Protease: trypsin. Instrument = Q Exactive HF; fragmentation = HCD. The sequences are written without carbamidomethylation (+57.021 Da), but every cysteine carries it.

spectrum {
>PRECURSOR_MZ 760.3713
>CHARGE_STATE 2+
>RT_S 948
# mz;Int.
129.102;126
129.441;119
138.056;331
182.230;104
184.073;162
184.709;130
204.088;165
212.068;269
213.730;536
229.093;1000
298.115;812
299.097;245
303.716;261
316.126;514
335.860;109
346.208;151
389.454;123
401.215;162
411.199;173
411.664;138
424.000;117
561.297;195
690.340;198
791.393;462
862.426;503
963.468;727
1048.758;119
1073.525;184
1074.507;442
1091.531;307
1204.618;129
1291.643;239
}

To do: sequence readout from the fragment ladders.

Precursor m/z 760.3713 at 2+ works out to 1518.728 Da neutral mass.

Take water plus a proton (19.018) as the start and read the y series from the C-terminus:
y(n) 346.208: +327.190 = a gap that this step does not resolve
y(n) 561.297: +215.089 = a gap that could be N + T, or Q + S
y(n) 690.340: +129.043 = E
y(n) 791.393: +101.053 = T
y(n) 862.426: +71.033 = A
y(n) 963.468: +101.042 = T
y(n) 1091.531: +128.063 = Q
y(n) 1204.618: +113.087 = L/I
y(n) 1291.643: +87.025 = S
From the final y ion to the whole peptide (MH+): 228.09 = a gap that could be D + L/I, or E + V, or M + P, or N + N

Reading from the N-terminal end, the b series starts at a proton (1.007):
b2 229.093: +228.086 = a gap that could be M + P, or N + N
b3 316.126: +87.033 = S

Partial sequence: {228.086}SLQTATE{215.089}{327.190}. I and L are not distinguished.

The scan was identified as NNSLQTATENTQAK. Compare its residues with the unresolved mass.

228.086: NN, 228.086 by calculation
215.089: NT, 215.091 by calculation
327.190: QAK, 327.191 by calculation
Its calculated mass is 1518.727 Da, and the precursor gives 1518.728.

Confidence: 0.99
Annotated peaks: y(3) 346.208; y(5) 561.297; y(6) 690.340; y(7) 791.393; y(8) 862.426; y(9) 963.468; y(10) 1091.531; y(11) 1204.618; y(12) 1291.643; b(2) 229.093; b(3) 316.126; y(1)-H2O 129.102; y(10)-H2O 1073.525; y(10)-NH3 1074.507; b(2)-NH3 212.068; b(3)-H2O 298.115; b(3)-NH3 299.097; b(4)-H2O 411.199